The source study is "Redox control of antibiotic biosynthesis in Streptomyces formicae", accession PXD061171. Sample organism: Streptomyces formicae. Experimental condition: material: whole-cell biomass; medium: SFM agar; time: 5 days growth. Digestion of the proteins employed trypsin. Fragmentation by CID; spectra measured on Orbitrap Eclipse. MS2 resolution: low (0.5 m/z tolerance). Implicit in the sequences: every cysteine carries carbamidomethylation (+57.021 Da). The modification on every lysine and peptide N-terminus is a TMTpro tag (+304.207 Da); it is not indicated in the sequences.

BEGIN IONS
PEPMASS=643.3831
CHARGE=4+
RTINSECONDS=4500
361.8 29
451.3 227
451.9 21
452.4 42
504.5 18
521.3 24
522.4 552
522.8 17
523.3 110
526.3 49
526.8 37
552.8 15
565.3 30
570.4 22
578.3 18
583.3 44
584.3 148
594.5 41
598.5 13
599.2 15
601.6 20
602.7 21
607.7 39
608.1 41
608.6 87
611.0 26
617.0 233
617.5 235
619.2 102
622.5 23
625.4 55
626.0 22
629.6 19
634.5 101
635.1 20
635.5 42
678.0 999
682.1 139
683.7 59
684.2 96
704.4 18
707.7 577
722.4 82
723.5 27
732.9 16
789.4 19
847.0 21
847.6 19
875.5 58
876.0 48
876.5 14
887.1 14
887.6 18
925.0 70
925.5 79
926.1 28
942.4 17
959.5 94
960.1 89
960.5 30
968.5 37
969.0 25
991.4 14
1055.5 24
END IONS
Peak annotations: y_1 451.3 | y_2 522.4 | y_4 722.4 | b_6^2+ 625.4 | b_7^2+ 682.1 | b_10^2+ 847.0 | b_11^2+ 875.5 | b_12^2+ 925.0 | b_13^2+ 968.5 | y_3-H2O 617.5 | b_13-H2O^2+ 959.5 | y_4 13C 723.5
Candidate: KWGAPTITNDGVSIAK [high, 99%]
Chemical formula: C98[13C]21H195N23[15N]6O32
Calculated mass: 2569.5050 Da
Mass error: -0.6 ppm
Intensity explained: 30%
Order not fixed by the main ion series: K1-T6, T8-D10